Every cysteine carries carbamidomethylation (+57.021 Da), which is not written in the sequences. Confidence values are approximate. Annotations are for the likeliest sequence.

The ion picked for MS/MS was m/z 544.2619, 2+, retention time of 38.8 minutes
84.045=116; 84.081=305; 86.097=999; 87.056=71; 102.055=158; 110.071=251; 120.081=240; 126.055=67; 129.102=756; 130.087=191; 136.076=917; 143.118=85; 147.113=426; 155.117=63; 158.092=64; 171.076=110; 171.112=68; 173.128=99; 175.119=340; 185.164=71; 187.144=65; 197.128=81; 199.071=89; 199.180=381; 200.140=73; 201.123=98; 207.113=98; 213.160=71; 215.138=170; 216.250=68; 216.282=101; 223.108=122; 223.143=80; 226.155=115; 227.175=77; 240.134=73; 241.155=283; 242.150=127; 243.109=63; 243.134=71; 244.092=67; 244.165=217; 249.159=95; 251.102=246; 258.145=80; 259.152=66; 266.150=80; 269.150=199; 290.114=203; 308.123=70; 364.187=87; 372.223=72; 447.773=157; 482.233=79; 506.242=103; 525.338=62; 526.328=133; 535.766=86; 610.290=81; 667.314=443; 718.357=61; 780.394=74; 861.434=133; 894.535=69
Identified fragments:
  175.119 y1
  610.290 y6
  667.314 y7
  780.394 y8
  308.123 b3
  158.092 y1-NH3
  290.114 b3-H2O
  364.187 internal-SYL
  86.097 imm(L/I)
  136.076 imm(Y)
Interpretation: GSYLGGYSAGR
P(correct): 90%
Competing matches: none in contention
Error: -0.2 ppm; Share of listed intensity explained: 31%; Backbone bonds with an ion: 4 of 10; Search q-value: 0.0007; Protein's organism: Mus musculus; Neutral mass: 1086.509 Da

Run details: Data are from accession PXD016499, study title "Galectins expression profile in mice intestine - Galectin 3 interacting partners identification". This one is from Mus musculus. Recorded for this sample: strain: C57BL/6; material: jejunum enterocytes. Digestion of the proteins employed trypsin. Fragmentation method: HCD.